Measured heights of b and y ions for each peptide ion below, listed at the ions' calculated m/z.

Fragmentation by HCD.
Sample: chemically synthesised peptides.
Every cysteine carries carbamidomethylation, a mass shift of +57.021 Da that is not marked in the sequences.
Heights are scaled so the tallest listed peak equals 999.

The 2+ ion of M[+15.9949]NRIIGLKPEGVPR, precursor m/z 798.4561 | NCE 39
175.119 383 y1
262.086 66 b2
272.172 562 y2
418.187 67 b3
428.262 999 y4
533.324 60 y10^2+
557.304 53 y5
654.357 639 y6
667.917 139 y12^2+
724.938 489 y13^2+
782.452 285 y7
814.460 58 b7
895.536 109 y8
942.555 52 b8
952.557 762 y9
1065.641 615 y10
1178.726 469 y11

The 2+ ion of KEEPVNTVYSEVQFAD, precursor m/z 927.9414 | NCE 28
134.045 58 y1
205.082 321 y2
352.150 635 y3
387.187 425 b3
449.237 79 b8^2+
480.209 470 y4
530.769 82 b9^2+
574.285 129 b10^2+
579.277 122 y5
583.309 369 b5
638.806 354 b11^2+
688.341 475 b12^2+
697.352 268 b6
752.370 423 b13^2+
795.352 70 y7
798.399 295 b7
825.904 590 b14^2+
861.423 174 b15^2+
897.468 999 b8
958.415 174 y8
1060.531 563 b9
1147.563 149 b10
1276.606 541 b11
1375.674 407 b12
1503.733 166 b13

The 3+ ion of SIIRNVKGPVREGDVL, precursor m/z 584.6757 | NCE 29
132.102 464 y1
201.123 117 b2
231.170 59 y2
292.679 13 b5^2+
314.207 11 b3
342.214 11 b6^2+
406.261 25 b7^2+
434.772 136 b8^2+
442.745 78 y8^2+
470.309 23 b4
471.256 48 y9^2+
483.298 17 b9^2+
535.304 58 y10^2+
584.352 200 b5
610.883 16 b11^2+
641.859 6 y12^2+
675.404 12 b12^2+
683.420 253 b6
688.362 35 y6
703.915 18 b13^2+
719.910 35 y13^2+
761.428 999 b14^2+
776.452 185 y14^2+
787.431 22 y7
810.963 440 b15^2+
868.536 40 b8
884.484 123 y8
941.505 377 y9
1069.600 32 y10

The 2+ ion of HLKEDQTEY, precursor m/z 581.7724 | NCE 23
182.081 64 y1
251.150 71 b2
311.124 55 y2
412.171 52 y3
426.714 55 b7^2+
491.235 999 b8^2+
540.230 42 y4
623.315 92 b5
751.373 121 b6
852.421 146 b7
912.395 79 y7
981.464 77 b8
1025.479 88 y8